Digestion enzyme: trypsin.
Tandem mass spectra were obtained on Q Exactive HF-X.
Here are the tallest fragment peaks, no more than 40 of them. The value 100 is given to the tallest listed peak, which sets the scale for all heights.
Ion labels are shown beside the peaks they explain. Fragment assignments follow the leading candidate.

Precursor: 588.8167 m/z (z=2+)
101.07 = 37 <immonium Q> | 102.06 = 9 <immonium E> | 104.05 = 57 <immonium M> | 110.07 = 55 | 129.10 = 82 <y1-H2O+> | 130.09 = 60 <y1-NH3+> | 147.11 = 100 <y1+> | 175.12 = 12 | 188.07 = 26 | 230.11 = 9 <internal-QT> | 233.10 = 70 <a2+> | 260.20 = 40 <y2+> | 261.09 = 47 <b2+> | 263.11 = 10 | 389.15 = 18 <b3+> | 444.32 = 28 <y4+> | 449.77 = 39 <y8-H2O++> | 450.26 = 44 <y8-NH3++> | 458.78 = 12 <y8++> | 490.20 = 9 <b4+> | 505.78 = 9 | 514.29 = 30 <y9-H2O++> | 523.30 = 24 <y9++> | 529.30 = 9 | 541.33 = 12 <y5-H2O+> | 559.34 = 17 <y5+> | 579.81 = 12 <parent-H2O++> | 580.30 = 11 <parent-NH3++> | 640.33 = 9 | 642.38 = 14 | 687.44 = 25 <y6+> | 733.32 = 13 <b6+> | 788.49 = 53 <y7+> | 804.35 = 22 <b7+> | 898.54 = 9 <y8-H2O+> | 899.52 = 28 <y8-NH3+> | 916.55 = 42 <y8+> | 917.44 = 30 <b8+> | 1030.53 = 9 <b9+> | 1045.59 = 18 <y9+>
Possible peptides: {"MEQTKDALLK": 0.99}
Mods: none | Molecular formula: C50H89N13O17S | Precursor error: -2.7 ppm | Explained intensity: 88% | Bond coverage: 9 of 9 | Precursor neutral mass: 1175.619 Da | Order taken from the database: none